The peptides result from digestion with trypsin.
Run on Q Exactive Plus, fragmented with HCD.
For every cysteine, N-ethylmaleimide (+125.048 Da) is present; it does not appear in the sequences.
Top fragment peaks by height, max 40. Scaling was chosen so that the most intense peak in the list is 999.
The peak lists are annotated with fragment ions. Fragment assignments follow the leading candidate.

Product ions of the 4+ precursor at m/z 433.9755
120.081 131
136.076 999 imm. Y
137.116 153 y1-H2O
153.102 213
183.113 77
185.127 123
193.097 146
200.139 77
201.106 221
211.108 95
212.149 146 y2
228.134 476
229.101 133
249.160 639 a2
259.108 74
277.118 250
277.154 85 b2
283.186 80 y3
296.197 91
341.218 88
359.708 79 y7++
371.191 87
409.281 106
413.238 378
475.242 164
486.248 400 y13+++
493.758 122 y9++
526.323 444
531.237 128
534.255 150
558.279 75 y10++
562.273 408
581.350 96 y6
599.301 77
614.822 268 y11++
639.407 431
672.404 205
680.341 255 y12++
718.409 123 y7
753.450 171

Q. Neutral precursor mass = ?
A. A neutral mass of 1731.873 Da follows from (m/z − 1.00728) × 4.

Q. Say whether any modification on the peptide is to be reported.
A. Yes, this peptide carries a heavy SILAC label on K15.

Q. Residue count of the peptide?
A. Peptide length = 15 residues.

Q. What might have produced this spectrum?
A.
* LYPMIEHMHANLAGK[+8.0142]	secure

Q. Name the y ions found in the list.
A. y2, y3, y6, y7, y9, y10, y11, y12 and y13.